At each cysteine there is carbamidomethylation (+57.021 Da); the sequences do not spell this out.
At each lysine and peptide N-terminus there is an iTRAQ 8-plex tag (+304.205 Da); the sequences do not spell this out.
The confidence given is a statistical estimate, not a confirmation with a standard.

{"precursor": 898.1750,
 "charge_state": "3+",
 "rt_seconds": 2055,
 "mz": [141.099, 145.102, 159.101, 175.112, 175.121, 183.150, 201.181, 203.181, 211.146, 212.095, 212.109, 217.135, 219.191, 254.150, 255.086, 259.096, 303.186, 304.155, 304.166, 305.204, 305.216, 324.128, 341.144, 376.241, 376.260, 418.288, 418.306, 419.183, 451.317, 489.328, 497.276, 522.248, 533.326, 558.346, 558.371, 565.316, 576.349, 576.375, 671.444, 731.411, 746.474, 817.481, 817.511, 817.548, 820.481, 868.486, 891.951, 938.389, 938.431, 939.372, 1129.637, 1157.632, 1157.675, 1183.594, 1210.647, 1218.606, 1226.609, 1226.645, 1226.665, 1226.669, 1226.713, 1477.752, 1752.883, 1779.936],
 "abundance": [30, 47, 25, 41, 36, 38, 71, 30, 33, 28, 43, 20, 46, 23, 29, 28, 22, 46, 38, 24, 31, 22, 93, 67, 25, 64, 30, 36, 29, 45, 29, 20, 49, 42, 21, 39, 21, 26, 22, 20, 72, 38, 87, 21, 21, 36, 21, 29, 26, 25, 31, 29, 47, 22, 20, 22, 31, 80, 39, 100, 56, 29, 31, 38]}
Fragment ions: {"175.121": "y1+", "305.216": "tag ion", "489.328": "b2+", "558.346": "b3-H2O+", "565.316": "y10++", "576.375": "b3+", "671.444": "b4-H2O+", "746.474": "b5+", "817.511": "b6+", "868.486": "y8+", "1157.632": "b9+", "1226.665": "y11+"}
Candidate peptides:
1. AISIGAPNEPIVPFNHTTILAGR, 0.90
Precursor mass error: +0.6 ppm
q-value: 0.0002

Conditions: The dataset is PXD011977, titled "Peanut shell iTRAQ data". Organism: Arachis hypogaea. Sample conditions: run type: fraction series; material: shell; extract: high-pH reversed-phase peptide fraction; itraq channels: mixed treatment conditions. Protease: trypsin. MS/MS acquired on TripleTOF 5600.